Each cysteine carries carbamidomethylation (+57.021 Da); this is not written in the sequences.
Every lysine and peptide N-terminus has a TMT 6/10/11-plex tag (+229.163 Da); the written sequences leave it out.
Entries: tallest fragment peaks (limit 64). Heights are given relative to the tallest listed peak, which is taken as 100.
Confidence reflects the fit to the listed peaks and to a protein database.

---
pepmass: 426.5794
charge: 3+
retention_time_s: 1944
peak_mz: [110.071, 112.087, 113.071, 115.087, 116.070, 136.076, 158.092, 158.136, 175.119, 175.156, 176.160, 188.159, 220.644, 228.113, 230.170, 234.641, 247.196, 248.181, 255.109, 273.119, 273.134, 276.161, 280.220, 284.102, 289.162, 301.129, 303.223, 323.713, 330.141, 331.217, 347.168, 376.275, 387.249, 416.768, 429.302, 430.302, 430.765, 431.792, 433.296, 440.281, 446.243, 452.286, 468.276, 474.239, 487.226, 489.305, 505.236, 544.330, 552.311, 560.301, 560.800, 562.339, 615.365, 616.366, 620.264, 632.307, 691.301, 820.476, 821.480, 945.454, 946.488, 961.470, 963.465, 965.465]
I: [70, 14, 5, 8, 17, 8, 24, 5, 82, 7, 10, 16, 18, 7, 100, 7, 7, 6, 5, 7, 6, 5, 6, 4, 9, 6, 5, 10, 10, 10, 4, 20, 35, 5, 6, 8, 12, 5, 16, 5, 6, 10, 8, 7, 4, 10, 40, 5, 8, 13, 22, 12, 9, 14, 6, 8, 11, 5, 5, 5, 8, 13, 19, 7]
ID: KADSAGDR (0.99)
PTMs: only the fixed ones | Precursor mass error: +1.8 ppm | Backbone bonds with an ion: 6 of 7 | Stretches of unproven order: G6-D7
Assignments:
  112.087 imm R-NH3
  158.092 y1-NH3
  175.119 y1
  230.170 whole tag
  273.119 y2-NH3
  330.141 y3-NH3
  347.168 y3
  387.249 b3^2+
  430.765 b4^2+
  487.226 y5-H2O
  505.236 y5
  552.311 b7^2+
  620.264 y6
  691.301 y7

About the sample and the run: The sample was sourced from Homo sapiens. Sample details: strain: KKU-213; material: biliary tract cancer cells; extract: whole proteome. Cleaved with trypsin. Spectra were acquired on Q Exactive.